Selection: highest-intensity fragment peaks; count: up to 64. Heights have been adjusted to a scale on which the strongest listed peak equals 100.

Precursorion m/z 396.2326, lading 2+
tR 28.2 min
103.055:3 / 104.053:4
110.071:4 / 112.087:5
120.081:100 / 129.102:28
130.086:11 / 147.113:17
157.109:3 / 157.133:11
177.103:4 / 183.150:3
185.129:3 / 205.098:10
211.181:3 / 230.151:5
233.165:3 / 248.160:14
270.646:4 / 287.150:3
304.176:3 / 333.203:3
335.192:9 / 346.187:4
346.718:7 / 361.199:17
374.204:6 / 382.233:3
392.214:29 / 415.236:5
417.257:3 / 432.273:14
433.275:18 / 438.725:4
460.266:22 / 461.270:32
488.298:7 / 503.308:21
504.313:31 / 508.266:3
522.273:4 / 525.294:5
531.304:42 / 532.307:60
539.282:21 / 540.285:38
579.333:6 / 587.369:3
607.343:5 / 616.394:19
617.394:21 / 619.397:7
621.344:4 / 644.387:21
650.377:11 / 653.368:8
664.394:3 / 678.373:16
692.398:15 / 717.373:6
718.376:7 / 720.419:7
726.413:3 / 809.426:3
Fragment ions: 147.113 (y1 +K), 417.257 (y4 +RGG), 644.387 (y6 +IN), 531.304 (b4), 129.102 (y1-H2O), 130.086 (y1-NH3), 233.165 (a2), 503.308 (a4), 112.087 (imm. R-NH3), 120.081 (imm. F)
Ranking:
#1 FINRGGK | 0.50
#2 FLNRGGK | 0.50
Leucine and isoleucine cannot be told apart here.
Measured neutral mass: 790.451 Da

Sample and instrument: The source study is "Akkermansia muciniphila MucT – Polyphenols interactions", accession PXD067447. Species sampled: Akkermansia muciniphila ATCC BAA-835. Sample conditions: strain: MucT (ATCC BAA-835); material: cells; medium: basal medium; treatment: vehicle control; time: 21 h. Peptides were generated by digestion with trypsin. Fragmentation by HCD; spectra measured on Orbitrap Exploris 480.